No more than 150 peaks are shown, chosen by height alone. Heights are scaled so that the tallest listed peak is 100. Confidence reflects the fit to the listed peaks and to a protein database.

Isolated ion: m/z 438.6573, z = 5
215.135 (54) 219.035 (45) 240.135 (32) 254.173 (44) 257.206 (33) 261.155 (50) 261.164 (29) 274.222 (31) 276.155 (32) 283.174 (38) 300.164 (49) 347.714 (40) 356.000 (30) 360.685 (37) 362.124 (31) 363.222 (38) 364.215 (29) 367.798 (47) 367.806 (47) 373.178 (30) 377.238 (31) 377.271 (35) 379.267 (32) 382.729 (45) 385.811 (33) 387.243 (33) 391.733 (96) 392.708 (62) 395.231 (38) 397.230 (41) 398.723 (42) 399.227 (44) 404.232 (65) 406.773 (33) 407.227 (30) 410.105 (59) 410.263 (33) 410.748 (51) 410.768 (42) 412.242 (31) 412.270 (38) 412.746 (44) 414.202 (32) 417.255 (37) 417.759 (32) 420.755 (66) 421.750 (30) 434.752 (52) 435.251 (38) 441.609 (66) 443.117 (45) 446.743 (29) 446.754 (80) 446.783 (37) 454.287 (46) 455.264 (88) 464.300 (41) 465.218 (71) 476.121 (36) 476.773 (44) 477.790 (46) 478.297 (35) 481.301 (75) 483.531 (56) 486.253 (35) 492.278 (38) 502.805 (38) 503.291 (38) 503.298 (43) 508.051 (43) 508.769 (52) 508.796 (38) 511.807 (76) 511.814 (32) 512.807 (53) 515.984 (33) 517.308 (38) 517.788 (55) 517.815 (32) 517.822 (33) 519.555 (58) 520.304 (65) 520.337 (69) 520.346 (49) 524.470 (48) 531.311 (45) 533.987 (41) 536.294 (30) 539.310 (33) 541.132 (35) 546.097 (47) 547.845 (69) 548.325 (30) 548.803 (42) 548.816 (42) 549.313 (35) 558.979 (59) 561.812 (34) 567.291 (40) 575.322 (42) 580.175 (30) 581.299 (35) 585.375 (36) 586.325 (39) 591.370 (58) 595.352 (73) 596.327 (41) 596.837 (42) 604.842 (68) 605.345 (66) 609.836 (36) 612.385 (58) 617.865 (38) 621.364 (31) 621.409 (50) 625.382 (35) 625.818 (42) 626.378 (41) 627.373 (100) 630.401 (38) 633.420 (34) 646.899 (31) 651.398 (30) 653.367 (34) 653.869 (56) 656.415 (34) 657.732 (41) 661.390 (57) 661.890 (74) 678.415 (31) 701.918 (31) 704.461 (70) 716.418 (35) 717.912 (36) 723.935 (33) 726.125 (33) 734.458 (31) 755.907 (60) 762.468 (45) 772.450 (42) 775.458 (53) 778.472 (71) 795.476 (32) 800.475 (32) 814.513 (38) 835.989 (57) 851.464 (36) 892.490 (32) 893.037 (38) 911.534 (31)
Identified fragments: 261.16 y2, 503.29 y4, 398.72 y6++, 455.26 y7++, 511.81 y8++, 604.84 y10++, 661.39 y11++, 717.91 y12++, 434.75 b8++, 548.80 b10++, 775.46 b14++, 517.31 b14+++, 373.18 y3-NH3, 486.25 y4-NH3, 892.49 y7-NH3, 446.75 y7-NH3++, 502.81 y8-H2O++, 503.30 y8-NH3++, 596.33 y10-NH3++, 851.46 b8-NH3, 575.32 b11-H2O++, 435.25 b8++ isotope, 605.35 y10++ isotope, 661.89 y11++ isotope
Assignment: SGPKKQELLDALIRHLEKN - confident, 99%
Cleavages seen: 10 of 18
Organism: Mus musculus
Measured neutral mass: 2188.250 Da
Order not shown by the fragments: S1-E7, L16-E17, K18-N19

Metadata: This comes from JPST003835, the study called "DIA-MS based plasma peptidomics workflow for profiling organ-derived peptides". Species: Mus musculus. Sample conditions: material: liver; extract: endogenous peptide extract. These are peptides measured without any protease digest. The spectra were recorded on timsTOF HT.